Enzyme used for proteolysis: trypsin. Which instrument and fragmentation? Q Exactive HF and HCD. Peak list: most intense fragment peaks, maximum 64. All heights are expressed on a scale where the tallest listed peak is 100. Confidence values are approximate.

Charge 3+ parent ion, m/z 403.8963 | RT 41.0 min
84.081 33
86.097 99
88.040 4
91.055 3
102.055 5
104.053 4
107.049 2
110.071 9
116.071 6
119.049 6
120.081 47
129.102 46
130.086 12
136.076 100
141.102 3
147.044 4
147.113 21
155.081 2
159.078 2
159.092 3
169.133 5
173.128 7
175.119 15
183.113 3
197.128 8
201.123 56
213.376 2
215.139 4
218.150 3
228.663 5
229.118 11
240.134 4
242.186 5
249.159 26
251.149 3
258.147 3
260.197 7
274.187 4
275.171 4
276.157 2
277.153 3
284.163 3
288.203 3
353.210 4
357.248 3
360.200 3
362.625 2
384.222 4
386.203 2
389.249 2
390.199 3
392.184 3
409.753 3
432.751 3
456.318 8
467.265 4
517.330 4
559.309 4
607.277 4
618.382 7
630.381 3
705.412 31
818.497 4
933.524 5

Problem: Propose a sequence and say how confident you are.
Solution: YIDISTLKEK
Probability correct: 99%

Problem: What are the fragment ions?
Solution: y1 at 147.113 | y2 at 276.157 | y4 at 517.330 | y5 at 618.382 | y6 at 705.412 | y6²⁺ at 353.210 | y7 at 818.497 | y7²⁺ at 409.753 | y8 at 933.524 | y8²⁺ at 467.265 | b2 at 277.153 | b3 at 392.184 | y1-H2O at 129.102 | y1-NH3 at 130.086 | y2-H2O at 258.147 | a2 at 249.159 | int. IS-CO at 173.128 | int. IS-H2O at 183.113 | int. TL-H2O at 197.128 | int. IS at 201.123 | int. TL at 215.139 | int. ID at 229.118 | int. LK at 242.186 | K-NH3 immonium at 84.081 | L/I immonium at 86.097 | D immonium at 88.040 | E immonium at 102.055 | Y immonium at 136.076

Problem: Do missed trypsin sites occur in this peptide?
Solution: After K8; 1 in total.

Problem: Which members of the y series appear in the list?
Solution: y1, y2, y4, y5, y6, y7 and y8.

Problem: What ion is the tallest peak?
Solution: m/z 136.076, ion Y immonium, the immonium ion of tyrosine.

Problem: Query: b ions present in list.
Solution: b2 and b3.